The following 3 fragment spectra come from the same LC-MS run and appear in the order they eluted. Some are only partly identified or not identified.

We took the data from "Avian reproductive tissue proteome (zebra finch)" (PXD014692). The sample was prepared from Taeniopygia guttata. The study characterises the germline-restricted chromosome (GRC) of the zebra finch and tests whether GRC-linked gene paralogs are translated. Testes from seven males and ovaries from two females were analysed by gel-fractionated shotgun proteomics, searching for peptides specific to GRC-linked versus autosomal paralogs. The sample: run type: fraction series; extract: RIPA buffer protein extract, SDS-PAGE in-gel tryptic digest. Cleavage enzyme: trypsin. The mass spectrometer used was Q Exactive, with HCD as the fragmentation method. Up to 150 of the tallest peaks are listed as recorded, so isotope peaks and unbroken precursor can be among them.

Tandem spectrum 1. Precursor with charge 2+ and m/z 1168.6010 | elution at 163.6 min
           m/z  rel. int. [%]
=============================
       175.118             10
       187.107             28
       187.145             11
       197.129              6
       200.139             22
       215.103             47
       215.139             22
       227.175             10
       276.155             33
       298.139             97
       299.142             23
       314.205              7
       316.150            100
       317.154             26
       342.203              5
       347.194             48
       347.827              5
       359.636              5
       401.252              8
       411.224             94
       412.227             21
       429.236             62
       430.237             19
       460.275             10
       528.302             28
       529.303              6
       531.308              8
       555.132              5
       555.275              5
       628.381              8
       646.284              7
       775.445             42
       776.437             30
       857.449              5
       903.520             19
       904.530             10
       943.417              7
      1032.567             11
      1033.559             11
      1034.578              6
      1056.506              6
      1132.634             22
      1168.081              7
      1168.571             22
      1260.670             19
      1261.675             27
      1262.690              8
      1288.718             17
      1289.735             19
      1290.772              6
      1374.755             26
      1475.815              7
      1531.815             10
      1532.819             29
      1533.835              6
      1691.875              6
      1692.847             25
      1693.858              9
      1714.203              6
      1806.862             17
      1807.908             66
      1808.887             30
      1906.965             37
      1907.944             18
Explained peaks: b3 at 316.150, b3-18 at 298.139, b4-18 at 411.224, b4 at 429.236, y3 at 347.194, b2 at 215.103, y7 at 775.445, y2 at 276.155, y14 M+1 at 1532.819, b5 at 528.302, a2 at 187.107, y11 M+1 at 1261.675, b3 M+1 at 317.154, b3-18 M+1 at 299.142, internal-AK at 200.139, internal-TI at 215.139, b4-18 M+1 at 412.227, y11 at 1260.670, b4 M+1 at 430.237, y8 at 903.520, y16 at 1806.862, internal-TI-28 at 187.145, y9 at 1032.567, y4 at 460.275, y14 at 1531.815, y8 M+1 at 904.530, y5 at 531.308, y11 M+2 at 1262.690, internal-PFAIAK at 628.381, b9-18 at 943.417, internal-VTI at 314.205, y14 M+2 at 1533.835, y15 at 1691.875, b5 M+1 at 529.303, b10-18 at 1056.506, internal-TI-18 at 197.129, internal-IEV at 342.203
Candidates, best first:
1. DVTIVDC(+57.02)GTIEVEKPFAIAKE as its M+2 isotope: confident
Mods: carbamidomethylation on C7; Matched intensity: 69%; Bond coverage: 14 of 20; Source protein: Peptidyl-prolyl cis-trans isomerase (PPIB, H0ZVH0); Residues whose order the peaks leave open: D1-V2, G8-I10, E11-V12, P15-F16, K20-E21

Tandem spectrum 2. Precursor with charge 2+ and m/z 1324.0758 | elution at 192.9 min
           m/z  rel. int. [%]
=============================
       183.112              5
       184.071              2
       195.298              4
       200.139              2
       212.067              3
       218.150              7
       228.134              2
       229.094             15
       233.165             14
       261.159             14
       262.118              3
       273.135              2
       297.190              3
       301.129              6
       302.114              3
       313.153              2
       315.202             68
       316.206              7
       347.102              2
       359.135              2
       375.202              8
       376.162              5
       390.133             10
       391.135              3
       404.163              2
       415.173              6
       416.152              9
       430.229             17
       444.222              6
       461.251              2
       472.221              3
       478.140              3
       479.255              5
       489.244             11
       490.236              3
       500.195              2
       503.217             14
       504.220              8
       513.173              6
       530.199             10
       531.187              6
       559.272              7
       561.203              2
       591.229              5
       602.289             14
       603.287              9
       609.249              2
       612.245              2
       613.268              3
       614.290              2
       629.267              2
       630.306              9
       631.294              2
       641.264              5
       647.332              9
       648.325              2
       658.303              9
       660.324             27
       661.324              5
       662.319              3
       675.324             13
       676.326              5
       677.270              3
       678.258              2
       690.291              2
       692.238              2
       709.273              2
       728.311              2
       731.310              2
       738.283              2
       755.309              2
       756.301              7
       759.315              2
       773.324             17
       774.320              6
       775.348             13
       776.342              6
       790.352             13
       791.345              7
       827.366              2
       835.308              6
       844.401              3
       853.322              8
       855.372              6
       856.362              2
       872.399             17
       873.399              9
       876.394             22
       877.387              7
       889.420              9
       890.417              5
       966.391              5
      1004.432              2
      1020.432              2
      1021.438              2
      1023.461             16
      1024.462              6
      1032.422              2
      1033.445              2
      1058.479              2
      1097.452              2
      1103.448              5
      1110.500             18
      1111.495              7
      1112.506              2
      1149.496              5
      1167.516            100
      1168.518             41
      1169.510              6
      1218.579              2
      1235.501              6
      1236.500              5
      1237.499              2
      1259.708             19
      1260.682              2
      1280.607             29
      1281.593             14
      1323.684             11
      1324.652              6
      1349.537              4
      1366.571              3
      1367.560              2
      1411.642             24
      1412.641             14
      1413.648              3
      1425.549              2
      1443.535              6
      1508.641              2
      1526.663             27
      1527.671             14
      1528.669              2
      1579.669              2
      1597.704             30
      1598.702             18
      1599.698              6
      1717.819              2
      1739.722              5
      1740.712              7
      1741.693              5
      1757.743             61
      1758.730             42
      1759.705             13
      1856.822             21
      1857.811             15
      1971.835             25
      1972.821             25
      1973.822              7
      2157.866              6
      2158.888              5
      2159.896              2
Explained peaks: y11 at 1167.516, y3 at 315.202, y16 at 1757.743, y11 M+1 at 1168.518, y15 at 1597.704, y12 at 1280.607, y6 at 660.324, y14 at 1526.663, y18 at 1971.835, y13 at 1411.642, y8 at 876.394, y10 at 1110.500, y15 M+1 at 1598.702, b7-17 at 872.399, b6-17 at 773.324, y4 at 430.229, y9 at 1023.461, internal-NN at 229.094, y13 M+1 at 1412.641, a2 at 233.165, b2 at 261.159, y14 M+1 at 1527.671, b6 at 790.352, b5 at 675.324, y7 at 775.348, b4 at 489.244, internal-NNWD at 530.199, a5 at 647.332, b7-17 M+1 at 873.399, b7 at 889.420, b5-17 at 658.303, b3 at 375.202, y2 at 218.150, y10 M+1 at 1111.495, y3 M+1 at 316.206, y16-17 at 1740.712, y5 at 559.272, y9 M+1 at 1024.462, internal-NW at 301.129, internal-NNW at 415.173, y15 M+2 at 1599.698, b6-17 M+1 at 774.320, b5 M+1 at 676.326, b7 M+1 at 890.417, internal-FNN at 376.162, y6 M+1 at 661.324, y11-18 at 1149.496, y16-18 at 1739.722, b11-17 at 1349.537, internal-C(+57.02)ADM at 478.140, internal-FN at 262.118, y3-18 at 297.190, internal-WD at 302.114, b4-17 at 472.221, y13 M+2 at 1413.648, y14 M+2 at 1528.669, b8-17 at 1032.422, y14-18 at 1508.641, internal-C(+57.02)AD at 347.102, y2-18 at 200.139, a4 at 461.251, internal-NW-28 at 273.135, y10 M+2 at 1112.506
Candidates, best first:
1. LFNNWDVC(+57.02)ADMIGSFTDTEDPAK as its M+1 isotope: confident
Mods: carbamidomethylation on C8; Matched intensity: 64%; Bond coverage: 20 of 22; Source protein: Retinol binding protein 4 (RBP4, H0ZEM3); Residues whose order the peaks leave open: L1-F2, A22-K23

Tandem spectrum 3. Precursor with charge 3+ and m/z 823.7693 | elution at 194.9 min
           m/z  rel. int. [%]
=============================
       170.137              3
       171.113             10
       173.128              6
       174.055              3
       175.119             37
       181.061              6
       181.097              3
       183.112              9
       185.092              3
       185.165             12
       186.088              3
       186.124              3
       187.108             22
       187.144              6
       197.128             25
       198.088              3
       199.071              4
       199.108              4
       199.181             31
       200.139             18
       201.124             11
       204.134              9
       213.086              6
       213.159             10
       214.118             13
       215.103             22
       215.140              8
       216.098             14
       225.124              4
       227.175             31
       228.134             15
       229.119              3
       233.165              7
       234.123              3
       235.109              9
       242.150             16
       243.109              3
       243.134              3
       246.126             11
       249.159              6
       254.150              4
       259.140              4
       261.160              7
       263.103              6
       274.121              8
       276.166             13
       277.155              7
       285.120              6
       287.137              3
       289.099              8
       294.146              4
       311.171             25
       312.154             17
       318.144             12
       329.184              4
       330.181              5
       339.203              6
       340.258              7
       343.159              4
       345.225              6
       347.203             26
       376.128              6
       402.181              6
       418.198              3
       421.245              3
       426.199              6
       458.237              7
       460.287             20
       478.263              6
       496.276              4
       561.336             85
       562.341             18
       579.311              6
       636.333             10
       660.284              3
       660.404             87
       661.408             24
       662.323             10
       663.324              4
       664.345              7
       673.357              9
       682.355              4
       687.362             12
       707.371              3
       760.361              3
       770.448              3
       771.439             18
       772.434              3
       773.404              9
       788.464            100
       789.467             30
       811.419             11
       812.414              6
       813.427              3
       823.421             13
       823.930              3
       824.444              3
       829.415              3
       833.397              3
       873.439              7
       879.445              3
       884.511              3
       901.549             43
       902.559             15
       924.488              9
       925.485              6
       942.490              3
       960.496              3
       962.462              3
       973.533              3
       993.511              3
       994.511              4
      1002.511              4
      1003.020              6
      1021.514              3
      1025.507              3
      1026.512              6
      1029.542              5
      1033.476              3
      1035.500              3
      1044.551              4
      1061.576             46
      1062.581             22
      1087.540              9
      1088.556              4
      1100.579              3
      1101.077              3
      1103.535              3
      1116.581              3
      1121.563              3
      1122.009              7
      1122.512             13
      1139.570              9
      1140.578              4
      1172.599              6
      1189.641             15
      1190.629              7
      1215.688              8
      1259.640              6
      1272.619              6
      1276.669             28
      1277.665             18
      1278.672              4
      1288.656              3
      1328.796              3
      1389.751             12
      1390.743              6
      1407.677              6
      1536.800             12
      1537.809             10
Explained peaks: y1 at 175.119, y3 at 347.203, y2 at 276.166, b2 at 171.113, b4 at 339.203, y3-17 at 330.181, y2-17 at 259.140, b12-18(2+) at 496.276
Candidates, best first:
1. AVPAAGGGGSRKWPYWIHSAAATR as its M+2 isotope: likely